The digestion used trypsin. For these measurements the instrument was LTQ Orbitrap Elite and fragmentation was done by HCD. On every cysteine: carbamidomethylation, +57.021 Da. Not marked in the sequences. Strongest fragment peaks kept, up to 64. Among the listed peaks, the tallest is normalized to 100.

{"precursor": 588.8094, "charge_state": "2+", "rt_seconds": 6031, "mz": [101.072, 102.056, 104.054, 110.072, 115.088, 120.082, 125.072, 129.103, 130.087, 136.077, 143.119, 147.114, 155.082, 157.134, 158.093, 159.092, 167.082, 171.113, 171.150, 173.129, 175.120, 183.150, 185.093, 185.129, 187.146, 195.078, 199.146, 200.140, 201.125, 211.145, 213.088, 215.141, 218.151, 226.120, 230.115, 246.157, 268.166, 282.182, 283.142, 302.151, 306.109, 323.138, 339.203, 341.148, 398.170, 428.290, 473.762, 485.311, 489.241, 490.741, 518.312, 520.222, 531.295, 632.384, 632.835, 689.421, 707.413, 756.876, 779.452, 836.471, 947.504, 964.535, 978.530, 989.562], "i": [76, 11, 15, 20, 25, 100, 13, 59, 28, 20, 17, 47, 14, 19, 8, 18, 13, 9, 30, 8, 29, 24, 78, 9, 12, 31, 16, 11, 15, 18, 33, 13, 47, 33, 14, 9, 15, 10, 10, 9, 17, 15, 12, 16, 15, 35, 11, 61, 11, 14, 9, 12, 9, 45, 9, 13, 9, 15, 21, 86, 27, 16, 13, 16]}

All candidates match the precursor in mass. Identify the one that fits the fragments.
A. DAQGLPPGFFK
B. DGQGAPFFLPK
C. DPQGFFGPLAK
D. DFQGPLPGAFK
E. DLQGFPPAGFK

DPQGFFGPLAK, candidate C. The matched b and y ions number 2 for A, 2 for B, 12 for C, 3 for D and 2 for E.

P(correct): 99%
What each peak is: y1 (147.114); y2 (218.151); y4 (428.290); y5 (485.311); y6 (632.384); y7 (779.452); y8 (836.471); y9 (964.535); y10++ (531.295); b2 (213.088); b3 (341.148); b4 (398.170); y1-H2O (129.103); y1-NH3 (130.087); y2-H2O (200.140); y2-NH3 (201.125); y9-NH3 (947.504); b2-H2O (195.078); b3-H2O (323.138); a2 (185.093); int GP (155.082); int LA-CO (157.134); int PL-CO (183.150); int LA (185.129); int PL (211.145); int PQ (226.120); int GPL (268.166); int PLA (282.182); int PQG (283.142); int FGP (302.151); int GPLA (339.203); imm. Q (101.072); imm. F (120.082)